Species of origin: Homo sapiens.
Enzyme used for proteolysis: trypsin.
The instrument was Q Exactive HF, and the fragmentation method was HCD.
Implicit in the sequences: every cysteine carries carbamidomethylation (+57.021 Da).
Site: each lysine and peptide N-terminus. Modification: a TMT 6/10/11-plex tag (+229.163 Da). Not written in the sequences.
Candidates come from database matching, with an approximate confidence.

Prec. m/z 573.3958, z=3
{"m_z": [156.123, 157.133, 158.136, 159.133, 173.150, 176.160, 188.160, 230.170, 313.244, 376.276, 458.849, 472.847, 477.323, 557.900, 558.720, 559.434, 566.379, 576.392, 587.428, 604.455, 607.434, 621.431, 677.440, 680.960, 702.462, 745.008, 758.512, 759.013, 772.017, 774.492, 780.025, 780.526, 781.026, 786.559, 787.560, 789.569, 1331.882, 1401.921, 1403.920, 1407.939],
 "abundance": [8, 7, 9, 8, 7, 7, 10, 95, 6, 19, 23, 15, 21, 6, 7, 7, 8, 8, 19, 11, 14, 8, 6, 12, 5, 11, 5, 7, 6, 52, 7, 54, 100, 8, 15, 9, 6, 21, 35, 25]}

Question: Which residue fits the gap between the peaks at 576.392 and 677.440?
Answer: The gap is 101.048, which matches threonine (T), residue mass 101.048.

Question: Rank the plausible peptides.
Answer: KKPTVTK, very high, 99%

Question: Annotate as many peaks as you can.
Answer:
230.170  intact tag
376.276  y1
472.847  b2^2+
477.323  y2
559.434  a1
566.379  y6^2+
576.392  y3
587.428  b1
621.431  b5^2+
677.440  y4
774.492  y5

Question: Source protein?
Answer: Translocating chain-associated membrane protein 1 (TRAM1, Q15629), residues 336 to 342.